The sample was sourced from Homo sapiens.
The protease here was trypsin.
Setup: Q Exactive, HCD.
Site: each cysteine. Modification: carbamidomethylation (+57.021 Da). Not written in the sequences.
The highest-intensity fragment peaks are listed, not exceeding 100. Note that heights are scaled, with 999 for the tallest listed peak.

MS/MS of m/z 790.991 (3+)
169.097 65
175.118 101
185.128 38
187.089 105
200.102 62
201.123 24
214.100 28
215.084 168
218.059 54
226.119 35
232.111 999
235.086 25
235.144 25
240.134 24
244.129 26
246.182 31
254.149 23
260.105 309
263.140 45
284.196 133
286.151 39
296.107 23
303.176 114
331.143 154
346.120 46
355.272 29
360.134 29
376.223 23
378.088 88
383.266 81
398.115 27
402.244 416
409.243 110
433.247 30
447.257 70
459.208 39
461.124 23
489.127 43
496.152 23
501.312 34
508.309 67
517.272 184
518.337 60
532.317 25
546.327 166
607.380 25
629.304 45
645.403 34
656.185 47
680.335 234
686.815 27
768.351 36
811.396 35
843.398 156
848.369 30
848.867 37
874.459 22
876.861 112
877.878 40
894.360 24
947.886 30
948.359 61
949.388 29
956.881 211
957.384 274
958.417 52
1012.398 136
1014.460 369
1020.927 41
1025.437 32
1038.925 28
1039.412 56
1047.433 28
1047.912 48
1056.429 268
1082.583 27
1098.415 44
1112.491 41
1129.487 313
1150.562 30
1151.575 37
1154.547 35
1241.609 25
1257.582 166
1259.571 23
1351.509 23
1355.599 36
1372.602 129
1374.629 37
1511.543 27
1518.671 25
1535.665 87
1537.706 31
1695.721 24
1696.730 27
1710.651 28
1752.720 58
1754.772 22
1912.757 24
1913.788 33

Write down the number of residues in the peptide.
20 residues in total.

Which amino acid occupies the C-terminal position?
That is arginine (R).

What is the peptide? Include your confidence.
{"CVAQCGCYDKDGNYYDVGAR": "very strong"}

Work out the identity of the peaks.
m/z 175.12: y1
m/z 303.18: y3
m/z 402.24: y4
m/z 517.27: y5
m/z 680.34: y6
m/z 843.40: y7
m/z 1014.46: y9
m/z 1129.49: y10
m/z 1257.58: y11
m/z 1372.60: y12
m/z 686.82: y12++
m/z 1535.67: y13
m/z 1695.72: y14
m/z 1752.72: y15
m/z 876.86: y15++
m/z 1912.76: y16
m/z 956.88: y16++
m/z 1056.43: y18++
m/z 260.11: b2
m/z 331.14: b3
m/z 286.15: y3-NH3
m/z 947.89: y16-H2O++
m/z 948.36: y16-NH3++
m/z 1012.40: y17-NH3++
m/z 1047.43: y18-H2O++
m/z 1047.91: y18-NH3++
m/z 1511.54: b13-NH3
m/z 232.11: a2
m/z 200.10: internal AQ
m/z 218.06: internal CG
m/z 244.13: internal DK
m/z 360.13: internal AQC
m/z 378.09: internal CGC
m/z 496.15: internal GCYD
m/z 957.38: y16++ isotope
m/z 1696.73: y14 isotope

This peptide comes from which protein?
Mucin-5B (MUC5B, Q9HC84), residues 1214 to 1233.

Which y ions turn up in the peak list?
y1, y3, y4, y5, y6, y7, y9, y10, y11, y12, y13, y14, y15, y16 and y18.

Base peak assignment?
m/z 232.111 represents a2, namely the first 2 residues (CV), charge 1+, minus CO.